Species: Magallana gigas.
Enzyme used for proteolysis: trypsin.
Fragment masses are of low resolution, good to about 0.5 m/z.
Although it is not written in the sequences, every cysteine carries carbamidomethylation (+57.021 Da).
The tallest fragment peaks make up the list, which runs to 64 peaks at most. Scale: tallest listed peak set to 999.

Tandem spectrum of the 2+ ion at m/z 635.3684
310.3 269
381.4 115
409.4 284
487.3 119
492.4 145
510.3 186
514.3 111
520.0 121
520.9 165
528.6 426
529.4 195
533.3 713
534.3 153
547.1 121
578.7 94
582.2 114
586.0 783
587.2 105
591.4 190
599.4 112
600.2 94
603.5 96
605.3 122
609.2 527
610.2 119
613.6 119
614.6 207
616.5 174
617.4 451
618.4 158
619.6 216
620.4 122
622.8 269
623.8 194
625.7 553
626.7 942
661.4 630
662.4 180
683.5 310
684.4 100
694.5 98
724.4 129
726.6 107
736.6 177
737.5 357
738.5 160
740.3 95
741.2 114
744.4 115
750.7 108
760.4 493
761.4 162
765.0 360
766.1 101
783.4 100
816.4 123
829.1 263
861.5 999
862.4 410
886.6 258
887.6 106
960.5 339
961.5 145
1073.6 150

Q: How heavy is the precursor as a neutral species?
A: 1268.722 Da, from (m/z − 1.00728) × 2.

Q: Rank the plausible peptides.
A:
* VPLVTVQPFNR | confident, 99%

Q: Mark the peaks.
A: b3 (310.3), b4 (409.4), b5-H2O (492.4), b5 (510.3), y4 (533.3), y4 M+1 (534.3), y10++ (586.0), b6-H2O (591.4), b6 (609.2), b6 M+1 (610.2), prec-H2O++ (626.7), y5 (661.4), y5 M+1 (662.4), b7 (737.5), b7 M+1 (738.5), y6 (760.4), y6 M+1 (761.4), y7 (861.5), y7 M+1 (862.4), y8 (960.5), y8 M+1 (961.5), y9 (1073.6)

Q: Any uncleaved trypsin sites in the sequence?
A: No.

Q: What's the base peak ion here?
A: m/z 861.5 is y7: the last 7 residues (TVQPFNR), charge 1+.

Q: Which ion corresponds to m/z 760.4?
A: The ion observed at m/z 760.4 is y6. It represents the last 6 residues (VQPFNR), charge 1+.

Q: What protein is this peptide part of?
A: DNA topoisomerase 3-alpha (CGI_10006872, K1QMX0), residues 666 to 676; number of other genes with the same peptide: 1.